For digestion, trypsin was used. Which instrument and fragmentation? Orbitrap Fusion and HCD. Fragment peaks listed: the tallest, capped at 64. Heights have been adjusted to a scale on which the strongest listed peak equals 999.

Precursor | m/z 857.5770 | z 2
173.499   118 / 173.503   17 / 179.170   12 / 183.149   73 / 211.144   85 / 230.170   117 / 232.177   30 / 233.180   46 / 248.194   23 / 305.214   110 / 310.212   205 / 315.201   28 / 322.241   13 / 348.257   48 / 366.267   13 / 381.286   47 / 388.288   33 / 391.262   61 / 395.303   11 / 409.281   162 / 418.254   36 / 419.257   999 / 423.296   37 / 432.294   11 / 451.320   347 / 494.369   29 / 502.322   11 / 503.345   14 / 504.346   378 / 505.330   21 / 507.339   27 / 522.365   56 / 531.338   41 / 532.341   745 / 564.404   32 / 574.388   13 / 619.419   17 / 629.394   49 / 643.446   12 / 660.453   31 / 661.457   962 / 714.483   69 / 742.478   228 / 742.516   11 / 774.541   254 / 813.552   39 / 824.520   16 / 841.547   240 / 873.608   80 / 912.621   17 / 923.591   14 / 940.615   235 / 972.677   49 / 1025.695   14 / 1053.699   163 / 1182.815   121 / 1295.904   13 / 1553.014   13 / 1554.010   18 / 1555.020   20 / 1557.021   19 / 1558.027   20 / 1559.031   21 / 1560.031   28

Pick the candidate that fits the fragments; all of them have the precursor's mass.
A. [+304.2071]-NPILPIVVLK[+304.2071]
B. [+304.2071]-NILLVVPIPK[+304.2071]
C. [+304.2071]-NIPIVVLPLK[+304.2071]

C, [+304.2071]-NIPIVVLPLK[+304.2071].

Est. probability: 0.99
Marked peaks:
183.149 → int(IP-CO)
211.144 → int(IP)
305.214 → intact tag
310.212 → int(PIV)
391.262 → a1
409.281 → int(PIVV)
419.257 → b1
423.296 → int(IPIV)
451.320 → y1
504.346 → a2
522.365 → int(PIVVL)
532.341 → b2
564.404 → y2
619.419 → int(PIVVLP)
629.394 → b3
643.446 → y3-H2O
661.457 → y3
714.483 → a4
742.478 → b4
774.541 → y4
813.552 → a5
824.520 → b5-NH3
841.547 → b5
873.608 → y5
912.621 → a6
923.591 → b6-NH3
940.615 → b6
972.677 → y6
1053.699 → b7
1182.815 → y8
1295.904 → y9